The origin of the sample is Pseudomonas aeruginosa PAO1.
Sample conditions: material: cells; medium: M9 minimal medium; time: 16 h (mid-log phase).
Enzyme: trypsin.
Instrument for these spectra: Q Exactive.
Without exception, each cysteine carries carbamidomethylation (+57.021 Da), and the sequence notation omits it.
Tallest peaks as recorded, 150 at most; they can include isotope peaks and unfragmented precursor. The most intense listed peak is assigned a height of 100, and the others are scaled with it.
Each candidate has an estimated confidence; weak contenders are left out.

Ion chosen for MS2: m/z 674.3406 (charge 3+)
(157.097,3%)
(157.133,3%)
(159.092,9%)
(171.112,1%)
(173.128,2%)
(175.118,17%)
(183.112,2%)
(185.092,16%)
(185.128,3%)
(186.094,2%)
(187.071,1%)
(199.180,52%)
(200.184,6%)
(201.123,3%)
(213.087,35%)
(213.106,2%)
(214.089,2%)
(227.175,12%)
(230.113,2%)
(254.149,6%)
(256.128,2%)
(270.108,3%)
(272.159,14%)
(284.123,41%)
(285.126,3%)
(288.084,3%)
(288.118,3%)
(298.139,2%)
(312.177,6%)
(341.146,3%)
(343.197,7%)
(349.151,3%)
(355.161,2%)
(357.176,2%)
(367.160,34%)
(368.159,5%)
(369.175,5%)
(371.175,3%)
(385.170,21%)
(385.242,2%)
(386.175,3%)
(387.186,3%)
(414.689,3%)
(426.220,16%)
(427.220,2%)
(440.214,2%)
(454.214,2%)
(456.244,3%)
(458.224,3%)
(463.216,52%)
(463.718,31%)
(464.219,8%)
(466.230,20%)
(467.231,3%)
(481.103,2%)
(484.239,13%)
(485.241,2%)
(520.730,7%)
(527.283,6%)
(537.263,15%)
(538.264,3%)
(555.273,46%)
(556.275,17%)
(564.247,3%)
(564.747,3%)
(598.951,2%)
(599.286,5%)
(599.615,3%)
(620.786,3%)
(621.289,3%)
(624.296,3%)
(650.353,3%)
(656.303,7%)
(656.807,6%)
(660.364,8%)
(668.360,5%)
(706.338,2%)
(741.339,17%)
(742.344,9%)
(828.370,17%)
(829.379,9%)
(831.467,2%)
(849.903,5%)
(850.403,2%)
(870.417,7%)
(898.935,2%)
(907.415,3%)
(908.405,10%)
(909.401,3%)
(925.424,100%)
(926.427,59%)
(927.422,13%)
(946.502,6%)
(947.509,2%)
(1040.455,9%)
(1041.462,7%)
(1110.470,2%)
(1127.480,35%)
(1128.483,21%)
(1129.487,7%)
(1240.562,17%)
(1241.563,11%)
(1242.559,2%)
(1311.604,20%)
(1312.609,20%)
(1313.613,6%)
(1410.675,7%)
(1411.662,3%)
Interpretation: LLPDATVAISDPSWENHR
Estimated probability: 99%
Mass error: -0.7 ppm
Intensity explained: 82%
Organism: Pseudomonas aeruginosa
Stretches of unproven order: P3-T6, W14-E15
Peak annotations:
m/z 925.424: y_7
m/z 926.427: y_7 M+1
m/z 463.216: y_7++
m/z 199.180: a_2
m/z 555.273: int(PDATVA)
m/z 284.123: int(PDA)
m/z 213.087: int(PD)
m/z 1127.480: y_9
m/z 463.718: y_7++ M+1
m/z 385.170: int(PDAT)
m/z 1128.483: y_9 M+1
m/z 1311.604: y_11
m/z 1312.609: y_11 M+1
m/z 741.339: y_5
m/z 556.275: int(PDATVA) M+1
m/z 828.370: y_6
m/z 175.118: y_1
m/z 1240.562: y_10
m/z 185.092: int(PS)
m/z 426.220: y_3
m/z 272.159: int(ATV)
m/z 484.239: int(PDATV)
m/z 227.175: b_2
m/z 1241.563: y_10 M+1
m/z 908.405: y_7-NH3
m/z 1040.455: y_8
m/z 159.092: imm(W)
m/z 829.379: y_6 M+1
m/z 742.344: y_5 M+1
m/z 464.219: y_7++ M+2
m/z 1041.462: y_8 M+1
m/z 520.730: y_8++
m/z 656.303: y_11++
m/z 343.197: int(ATVA)
m/z 1129.487: y_9 M+2
m/z 1410.675: y_12
m/z 1313.613: y_11 M+2
m/z 254.149: int(ATV-H2O)
m/z 312.177: y_2
m/z 200.184: a_2 M+1
m/z 656.807: y_11++ M+1
m/z 907.415: y_7-H2O
m/z 201.123: int(TV)
m/z 270.108: int(DAT-H2O)
m/z 564.747: y_9++ M+1
m/z 414.689: y_6++
m/z 285.126: int(PDA) M+1
m/z 157.133: int(AI-CO)
m/z 387.186: int(DATV)
m/z 288.118: int(DAT)
m/z 157.097: int(PS-CO)
m/z 621.289: y_10++ M+1
m/z 620.786: y_10++
m/z 185.128: int(AI)
m/z 564.247: y_9++
m/z 386.175: int(PDAT) M+1
m/z 909.401: y_7-NH3 M+1
m/z 371.175: y_5++
m/z 454.214: y_7-H2O++
m/z 1242.559: y_10 M+2
m/z 1110.470: y_9-NH3
m/z 173.128: int(TV-CO)
m/z 485.241: int(PDATV) M+1
m/z 598.951: y_16+++
m/z 385.242: int(TVAI)
m/z 214.089: int(PD) M+1
m/z 183.112: int(TV-H2O)
m/z 427.220: y_3 M+1
m/z 186.094: int(PS) M+1
m/z 171.112: int(VA)
m/z 187.071: int(DA)